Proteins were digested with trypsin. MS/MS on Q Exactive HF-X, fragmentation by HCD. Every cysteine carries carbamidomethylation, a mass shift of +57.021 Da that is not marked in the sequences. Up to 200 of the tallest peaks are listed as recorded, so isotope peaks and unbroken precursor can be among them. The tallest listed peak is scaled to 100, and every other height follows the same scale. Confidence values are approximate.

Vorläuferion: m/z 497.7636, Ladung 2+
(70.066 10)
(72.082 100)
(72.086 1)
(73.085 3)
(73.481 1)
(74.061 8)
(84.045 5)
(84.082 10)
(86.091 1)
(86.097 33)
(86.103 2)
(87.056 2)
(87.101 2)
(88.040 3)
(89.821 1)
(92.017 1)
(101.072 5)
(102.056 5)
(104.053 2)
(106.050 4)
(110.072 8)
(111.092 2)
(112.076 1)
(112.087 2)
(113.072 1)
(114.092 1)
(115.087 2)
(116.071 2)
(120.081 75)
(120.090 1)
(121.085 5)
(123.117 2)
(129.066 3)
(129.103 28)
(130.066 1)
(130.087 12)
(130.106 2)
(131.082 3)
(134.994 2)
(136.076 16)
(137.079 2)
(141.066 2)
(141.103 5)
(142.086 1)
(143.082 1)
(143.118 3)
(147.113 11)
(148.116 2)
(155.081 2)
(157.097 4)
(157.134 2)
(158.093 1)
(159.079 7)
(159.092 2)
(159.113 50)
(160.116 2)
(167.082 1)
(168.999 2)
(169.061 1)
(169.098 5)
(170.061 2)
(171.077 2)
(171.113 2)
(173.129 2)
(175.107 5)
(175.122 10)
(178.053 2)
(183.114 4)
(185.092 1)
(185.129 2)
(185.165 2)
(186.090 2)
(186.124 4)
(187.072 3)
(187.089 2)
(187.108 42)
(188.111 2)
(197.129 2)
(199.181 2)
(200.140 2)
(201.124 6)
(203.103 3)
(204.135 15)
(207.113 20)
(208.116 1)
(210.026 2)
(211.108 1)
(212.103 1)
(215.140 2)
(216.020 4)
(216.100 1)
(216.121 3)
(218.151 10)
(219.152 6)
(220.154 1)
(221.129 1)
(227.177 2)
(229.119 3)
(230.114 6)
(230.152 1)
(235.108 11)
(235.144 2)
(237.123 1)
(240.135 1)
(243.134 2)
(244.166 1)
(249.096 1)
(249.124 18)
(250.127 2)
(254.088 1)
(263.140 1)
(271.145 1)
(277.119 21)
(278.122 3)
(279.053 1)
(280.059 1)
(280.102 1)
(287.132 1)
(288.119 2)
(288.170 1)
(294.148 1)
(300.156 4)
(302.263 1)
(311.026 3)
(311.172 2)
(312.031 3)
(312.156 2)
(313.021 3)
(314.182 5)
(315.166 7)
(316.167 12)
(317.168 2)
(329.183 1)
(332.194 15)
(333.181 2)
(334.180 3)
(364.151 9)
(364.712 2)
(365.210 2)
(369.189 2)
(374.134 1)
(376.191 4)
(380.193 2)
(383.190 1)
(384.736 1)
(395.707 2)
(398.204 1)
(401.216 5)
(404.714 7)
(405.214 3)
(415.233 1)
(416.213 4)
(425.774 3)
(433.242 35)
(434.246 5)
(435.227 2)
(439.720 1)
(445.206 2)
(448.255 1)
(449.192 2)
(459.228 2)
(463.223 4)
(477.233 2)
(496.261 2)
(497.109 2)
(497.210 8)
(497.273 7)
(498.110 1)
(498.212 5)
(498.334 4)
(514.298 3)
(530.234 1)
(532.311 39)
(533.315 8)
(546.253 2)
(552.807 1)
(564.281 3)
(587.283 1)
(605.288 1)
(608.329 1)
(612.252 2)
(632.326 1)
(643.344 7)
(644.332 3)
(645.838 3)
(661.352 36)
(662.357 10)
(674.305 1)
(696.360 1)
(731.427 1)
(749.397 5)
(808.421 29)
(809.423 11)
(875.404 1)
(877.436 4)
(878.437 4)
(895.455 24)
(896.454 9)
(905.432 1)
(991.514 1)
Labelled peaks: y1 (147.113), y2 (204.135), y3 (332.194), y4 (433.242), y5 (532.311), y6 (661.352), y7 (808.421), y7++ (404.714), y8 (895.455), b2 (187.108), b3 (334.180), b4 (463.223), y1-H2O (129.103), y1-NH3 (130.087), y2-H2O (186.124), y3-H2O (314.182), y3-NH3 (315.166), y4-H2O (415.233), y4-NH3 (416.213), y5-H2O (514.298), y6-H2O (643.344), y6-NH3 (644.332), y7-H2O++ (395.707), y8-H2O (877.436), y8-NH3++ (439.720), b2-H2O (169.098), b3-H2O (316.167), b4-H2O (445.206), a2 (159.113), a4 (435.227), int QG-CO (158.093), int VT-CO (173.129), int VT-H2O (183.114), int QG (186.090), int VT (201.124), int SF-CO (207.113), int EV-H2O (211.108), int TQ-H2O (212.103), int EV (229.119), int TQ (230.114), int SF (235.108), int FE-CO (249.124), int FE (277.119), int VTQ-H2O (311.172), int VTQ (329.183), int SFE (364.151), int FEV (376.191), int FEVT (477.233), imm. V (72.082), imm. T (74.061), imm. E-H2O (84.045), imm. K-NH3 (84.082), imm. Q (101.072), imm. E (102.056), imm. F (120.081), imm. V isotope (73.085), imm. F isotope (121.085), y1-H2O isotope (130.106), y1 isotope (148.116), a2 isotope (160.116), b2 isotope (188.111), int SF-CO isotope (208.116), int FE-CO isotope (250.127), int FE isotope (278.122), b3-H2O isotope (317.168), y7++ isotope (405.214), y4 isotope (434.246), y5 isotope (533.315), y6 isotope (662.357), y7 isotope (809.423), y8-H2O isotope (878.437), y8 isotope (896.454)
Top hit: VSFEVTQGK (0.99)
Chemical formula: C44H71N11O15
Intensity explained: 70%
Bond coverage: 8 of 8
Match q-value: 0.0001
Observed mass: 993.513 Da
Residues the ladder does not order: none